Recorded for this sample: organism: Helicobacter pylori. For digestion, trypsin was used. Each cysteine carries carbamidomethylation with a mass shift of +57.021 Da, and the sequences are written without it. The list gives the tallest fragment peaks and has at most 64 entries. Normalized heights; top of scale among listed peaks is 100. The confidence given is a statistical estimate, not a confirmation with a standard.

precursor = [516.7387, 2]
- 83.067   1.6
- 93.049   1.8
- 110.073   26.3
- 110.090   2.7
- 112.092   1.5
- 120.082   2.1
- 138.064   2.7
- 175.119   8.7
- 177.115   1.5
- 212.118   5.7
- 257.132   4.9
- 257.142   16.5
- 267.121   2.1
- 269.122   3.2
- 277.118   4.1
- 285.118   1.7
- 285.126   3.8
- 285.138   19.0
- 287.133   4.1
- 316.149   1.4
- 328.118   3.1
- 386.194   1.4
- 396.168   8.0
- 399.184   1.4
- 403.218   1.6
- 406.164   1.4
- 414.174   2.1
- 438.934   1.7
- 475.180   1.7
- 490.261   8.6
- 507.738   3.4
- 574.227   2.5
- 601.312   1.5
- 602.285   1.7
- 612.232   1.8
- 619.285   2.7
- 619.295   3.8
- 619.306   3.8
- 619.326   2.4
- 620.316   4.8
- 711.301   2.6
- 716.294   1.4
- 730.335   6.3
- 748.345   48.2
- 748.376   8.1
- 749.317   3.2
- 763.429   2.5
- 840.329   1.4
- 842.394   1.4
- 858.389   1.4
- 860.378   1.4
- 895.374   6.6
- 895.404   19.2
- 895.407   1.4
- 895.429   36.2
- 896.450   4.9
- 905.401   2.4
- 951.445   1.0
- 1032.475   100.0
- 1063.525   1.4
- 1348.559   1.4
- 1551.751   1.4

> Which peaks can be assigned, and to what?
| m/z | ion |
|---|---|
| 175.119 | y1 |
| 403.218 | y3 |
| 490.261 | y4 |
| 619.306 | y5 |
| 748.345 | y6 |
| 895.407 | y7 |
| 285.138 | b2 |
| 414.174 | b3 |
| 858.389 | b7 |
| 287.133 | y2-NH3 |
| 601.312 | y5-H2O |
| 602.285 | y5-NH3 |
| 730.335 | y6-H2O |
| 267.121 | b2-H2O |
| 396.168 | b3-H2O |
| 612.232 | b5-H2O |
| 711.301 | b6-H2O |
| 840.329 | b7-H2O |
| 257.142 | a2 |
| 386.194 | a3 |
| 507.738 | precursor-H2O^2 |
| 1032.475 | precursor |
| 277.118 | int FE |
| 316.149 | int ESV |
| 406.164 | int FEE |
| 110.073 | imm H |
| 120.082 | imm F |

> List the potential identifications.
HFEESVER (very strong)

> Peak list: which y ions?
y1, y3, y4, y5, y6 and y7.

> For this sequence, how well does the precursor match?
Taking 516.7409 as the calculated m/z, the error equals -4.2 ppm.

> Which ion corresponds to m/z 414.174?
Peak at m/z 414.174, assigned b3: the first 3 residues (HFE), charge 1+.